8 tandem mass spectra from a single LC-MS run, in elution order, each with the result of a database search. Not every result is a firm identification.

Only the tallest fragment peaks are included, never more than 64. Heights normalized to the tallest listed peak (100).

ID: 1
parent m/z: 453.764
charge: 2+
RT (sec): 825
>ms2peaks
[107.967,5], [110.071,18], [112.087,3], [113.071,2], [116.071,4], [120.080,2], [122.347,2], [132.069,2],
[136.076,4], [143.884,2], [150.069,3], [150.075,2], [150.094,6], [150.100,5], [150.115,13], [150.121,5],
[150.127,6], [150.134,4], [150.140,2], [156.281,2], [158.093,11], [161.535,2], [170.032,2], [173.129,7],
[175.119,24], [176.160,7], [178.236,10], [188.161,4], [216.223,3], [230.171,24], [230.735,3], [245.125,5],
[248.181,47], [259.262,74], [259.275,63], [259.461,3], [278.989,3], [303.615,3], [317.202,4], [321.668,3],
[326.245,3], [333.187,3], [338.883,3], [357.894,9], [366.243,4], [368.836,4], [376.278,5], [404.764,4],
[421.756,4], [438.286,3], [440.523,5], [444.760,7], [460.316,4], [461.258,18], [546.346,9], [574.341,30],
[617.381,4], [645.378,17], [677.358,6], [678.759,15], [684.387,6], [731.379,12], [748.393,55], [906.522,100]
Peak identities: nothing assigned
ID: no confident match

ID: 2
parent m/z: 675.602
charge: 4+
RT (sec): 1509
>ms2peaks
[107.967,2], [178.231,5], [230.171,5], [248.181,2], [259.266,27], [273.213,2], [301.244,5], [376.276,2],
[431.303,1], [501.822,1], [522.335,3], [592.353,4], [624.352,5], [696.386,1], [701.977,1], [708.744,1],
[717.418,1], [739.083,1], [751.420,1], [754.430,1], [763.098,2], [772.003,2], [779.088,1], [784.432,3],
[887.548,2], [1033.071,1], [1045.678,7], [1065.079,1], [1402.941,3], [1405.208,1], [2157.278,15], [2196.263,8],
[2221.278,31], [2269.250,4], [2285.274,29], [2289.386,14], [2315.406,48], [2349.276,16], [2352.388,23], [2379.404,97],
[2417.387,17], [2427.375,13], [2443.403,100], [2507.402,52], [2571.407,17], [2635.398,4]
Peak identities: nothing assigned
ID: unknown

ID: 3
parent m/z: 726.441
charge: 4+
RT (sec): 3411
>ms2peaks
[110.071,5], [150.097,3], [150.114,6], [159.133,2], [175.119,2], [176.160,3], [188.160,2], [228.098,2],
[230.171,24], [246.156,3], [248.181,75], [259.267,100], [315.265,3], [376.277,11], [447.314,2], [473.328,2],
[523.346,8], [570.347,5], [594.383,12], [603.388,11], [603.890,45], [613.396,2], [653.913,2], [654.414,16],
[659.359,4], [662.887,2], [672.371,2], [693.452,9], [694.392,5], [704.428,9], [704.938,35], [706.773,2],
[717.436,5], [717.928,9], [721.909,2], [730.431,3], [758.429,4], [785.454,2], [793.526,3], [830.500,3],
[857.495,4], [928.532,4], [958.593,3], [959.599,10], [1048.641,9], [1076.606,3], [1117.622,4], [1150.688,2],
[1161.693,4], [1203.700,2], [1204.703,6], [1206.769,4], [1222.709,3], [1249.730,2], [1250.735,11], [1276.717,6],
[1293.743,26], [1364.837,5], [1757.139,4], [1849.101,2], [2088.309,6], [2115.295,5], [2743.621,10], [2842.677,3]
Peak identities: nothing assigned
ID: none found

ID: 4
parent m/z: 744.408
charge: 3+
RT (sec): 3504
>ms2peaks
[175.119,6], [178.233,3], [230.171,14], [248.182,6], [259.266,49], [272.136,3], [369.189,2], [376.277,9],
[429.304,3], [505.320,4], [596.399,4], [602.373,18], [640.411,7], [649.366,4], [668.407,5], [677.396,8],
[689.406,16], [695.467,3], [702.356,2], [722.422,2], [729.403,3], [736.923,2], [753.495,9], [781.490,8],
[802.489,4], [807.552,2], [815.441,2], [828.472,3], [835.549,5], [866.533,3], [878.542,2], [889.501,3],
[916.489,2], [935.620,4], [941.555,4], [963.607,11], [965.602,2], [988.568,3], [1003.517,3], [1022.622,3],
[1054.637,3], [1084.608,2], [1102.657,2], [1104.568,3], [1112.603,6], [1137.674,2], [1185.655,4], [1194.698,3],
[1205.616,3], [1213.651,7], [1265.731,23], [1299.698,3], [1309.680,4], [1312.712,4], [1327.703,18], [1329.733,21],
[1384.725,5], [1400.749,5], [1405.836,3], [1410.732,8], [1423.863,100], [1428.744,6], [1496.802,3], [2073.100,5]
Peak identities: nothing assigned
ID: unknown

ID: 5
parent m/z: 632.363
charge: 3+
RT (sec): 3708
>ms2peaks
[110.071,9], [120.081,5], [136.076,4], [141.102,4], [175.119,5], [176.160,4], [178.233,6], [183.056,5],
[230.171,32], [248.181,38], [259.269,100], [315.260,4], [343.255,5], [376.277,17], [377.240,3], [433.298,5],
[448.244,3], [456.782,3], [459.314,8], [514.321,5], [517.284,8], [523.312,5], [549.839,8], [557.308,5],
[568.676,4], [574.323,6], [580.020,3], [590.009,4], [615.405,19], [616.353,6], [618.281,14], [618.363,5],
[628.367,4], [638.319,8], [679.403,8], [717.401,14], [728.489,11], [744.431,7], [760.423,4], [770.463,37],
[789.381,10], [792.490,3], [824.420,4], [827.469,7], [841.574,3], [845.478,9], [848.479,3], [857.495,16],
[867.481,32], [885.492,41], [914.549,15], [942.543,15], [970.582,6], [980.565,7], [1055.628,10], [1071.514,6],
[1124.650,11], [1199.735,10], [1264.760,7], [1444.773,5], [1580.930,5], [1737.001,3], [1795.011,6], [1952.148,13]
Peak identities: nothing assigned
ID: unassigned

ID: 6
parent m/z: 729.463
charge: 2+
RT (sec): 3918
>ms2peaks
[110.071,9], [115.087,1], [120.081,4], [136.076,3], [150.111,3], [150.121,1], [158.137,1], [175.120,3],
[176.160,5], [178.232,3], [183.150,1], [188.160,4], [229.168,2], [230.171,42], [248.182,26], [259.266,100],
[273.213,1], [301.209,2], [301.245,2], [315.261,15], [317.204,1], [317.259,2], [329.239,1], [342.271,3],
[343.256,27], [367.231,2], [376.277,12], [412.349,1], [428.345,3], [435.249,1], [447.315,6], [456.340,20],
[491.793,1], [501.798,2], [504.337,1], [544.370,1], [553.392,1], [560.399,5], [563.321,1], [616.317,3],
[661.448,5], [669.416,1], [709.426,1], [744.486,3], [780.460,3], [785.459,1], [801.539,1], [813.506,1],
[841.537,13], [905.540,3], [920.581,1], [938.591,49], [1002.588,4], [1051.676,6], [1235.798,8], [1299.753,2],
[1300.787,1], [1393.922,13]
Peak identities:
y1+	376.28
y2+	447.32
y3+	560.40
y4+	661.45
y6+	905.54
y7+	1002.59
y7++	501.80
b1+	343.26
b2+	456.34
b3+	553.39
y5-CH4SO+	744.49
y6-CH4SO+	841.54
y7-CH4SO+	938.59
y8-CH4SO+	1051.68
a1+	315.26
a2+	428.35
whole tag	230.17
ID: [TMT6plex]-ILPPM[Oxidation]TLAK[TMT6plex]
P(correct): 0.95
Not ruled out: none close
Share of listed intensity explained: 49%
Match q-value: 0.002
Taxon: Bacillus subtilis
Order not shown by the fragments: P4-M5

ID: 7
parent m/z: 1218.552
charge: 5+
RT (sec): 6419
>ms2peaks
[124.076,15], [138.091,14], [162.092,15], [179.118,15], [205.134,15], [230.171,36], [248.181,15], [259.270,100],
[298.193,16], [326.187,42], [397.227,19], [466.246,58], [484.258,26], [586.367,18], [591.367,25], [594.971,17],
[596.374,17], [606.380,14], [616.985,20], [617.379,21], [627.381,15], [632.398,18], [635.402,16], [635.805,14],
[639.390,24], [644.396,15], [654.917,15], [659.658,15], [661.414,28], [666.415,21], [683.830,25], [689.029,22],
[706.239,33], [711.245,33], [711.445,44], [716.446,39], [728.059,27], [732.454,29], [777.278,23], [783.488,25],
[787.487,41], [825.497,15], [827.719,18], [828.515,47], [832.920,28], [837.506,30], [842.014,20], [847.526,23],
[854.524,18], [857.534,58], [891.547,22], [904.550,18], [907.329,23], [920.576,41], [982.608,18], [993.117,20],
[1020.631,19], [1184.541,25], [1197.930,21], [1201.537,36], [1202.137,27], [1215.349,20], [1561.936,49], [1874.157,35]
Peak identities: nothing assigned
ID: no reliable match

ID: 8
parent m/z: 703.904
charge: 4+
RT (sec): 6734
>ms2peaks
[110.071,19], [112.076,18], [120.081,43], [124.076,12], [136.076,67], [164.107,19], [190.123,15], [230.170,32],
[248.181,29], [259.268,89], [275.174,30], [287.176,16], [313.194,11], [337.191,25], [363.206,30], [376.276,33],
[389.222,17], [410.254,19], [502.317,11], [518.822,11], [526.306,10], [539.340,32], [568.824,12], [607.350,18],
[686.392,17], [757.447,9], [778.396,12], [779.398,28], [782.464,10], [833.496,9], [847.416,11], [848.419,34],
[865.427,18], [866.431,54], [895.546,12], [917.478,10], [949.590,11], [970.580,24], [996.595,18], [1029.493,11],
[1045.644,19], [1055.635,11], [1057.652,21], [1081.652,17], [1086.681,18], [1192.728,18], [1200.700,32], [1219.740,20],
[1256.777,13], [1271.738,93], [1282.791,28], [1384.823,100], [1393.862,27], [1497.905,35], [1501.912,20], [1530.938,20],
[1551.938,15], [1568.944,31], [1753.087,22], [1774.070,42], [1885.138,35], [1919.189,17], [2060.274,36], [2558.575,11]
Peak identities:
y1+	376.28
y2+	539.34
y4+	757.45
y5+	917.48
b7+	1200.70
b8+	1271.74
b9+	1384.82
b10+	1497.91
b11+	1568.94
F immonium	120.08
Y immonium	136.08
whole tag	230.17
ID: [TMT6plex]-DK[TMT6plex]DAIQAALLAVEVC[Carbamidomethyl]AFYK[TMT6plex]
P(correct): 0.95
Not ruled out: none close
Share of listed intensity explained: 32%
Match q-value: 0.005
Taxon: Bacillus subtilis
Order not shown by the fragments: D1-A7, V12-V14, A16-F17

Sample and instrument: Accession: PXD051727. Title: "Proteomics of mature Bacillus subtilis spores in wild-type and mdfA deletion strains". Taxonomy: Bacillus subtilis PY79. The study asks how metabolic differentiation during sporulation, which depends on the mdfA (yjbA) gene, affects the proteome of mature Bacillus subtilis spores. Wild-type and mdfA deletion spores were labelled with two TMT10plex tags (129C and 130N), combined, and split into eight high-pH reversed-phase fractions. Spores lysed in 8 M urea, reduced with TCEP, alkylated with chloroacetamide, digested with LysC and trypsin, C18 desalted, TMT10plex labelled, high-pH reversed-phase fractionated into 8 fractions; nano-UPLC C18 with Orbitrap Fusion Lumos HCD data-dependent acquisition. Sample details: strain: PY79; material: mature spores; extract: high pH reversed-phase peptide fraction; fraction: 7. The protease here was trypsin.